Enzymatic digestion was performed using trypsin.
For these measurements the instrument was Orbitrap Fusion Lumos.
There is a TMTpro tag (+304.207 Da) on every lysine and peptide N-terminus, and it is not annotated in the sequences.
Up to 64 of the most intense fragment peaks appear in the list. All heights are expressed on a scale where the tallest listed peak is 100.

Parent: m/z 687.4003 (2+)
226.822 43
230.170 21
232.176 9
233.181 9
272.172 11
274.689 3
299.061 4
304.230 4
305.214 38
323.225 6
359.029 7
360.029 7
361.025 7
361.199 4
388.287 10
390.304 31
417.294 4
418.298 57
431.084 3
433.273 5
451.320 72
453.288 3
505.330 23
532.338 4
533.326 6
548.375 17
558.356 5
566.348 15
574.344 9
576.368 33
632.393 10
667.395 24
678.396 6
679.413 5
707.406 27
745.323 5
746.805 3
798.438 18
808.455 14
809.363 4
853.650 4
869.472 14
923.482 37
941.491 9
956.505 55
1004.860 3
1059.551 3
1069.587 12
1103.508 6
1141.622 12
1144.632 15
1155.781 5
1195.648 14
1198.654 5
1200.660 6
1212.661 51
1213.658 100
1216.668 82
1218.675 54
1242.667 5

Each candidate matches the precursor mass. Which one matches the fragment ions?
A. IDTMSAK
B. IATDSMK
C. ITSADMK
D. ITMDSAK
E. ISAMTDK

The peptide is ISAMTDK (E).

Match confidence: near certain
Annotated peaks:
y1 451.32
b1 418.30
y6 956.51
whole tag 305.21
b6 923.48
b3 576.37
a1 390.30
b4 707.41
y3 667.40
b2 505.33
y4 798.44
a3 548.38
y2 566.35
y5 869.47
b5 808.46
precursor-H2O++ 678.40
a4 679.41
b3-H2O 558.36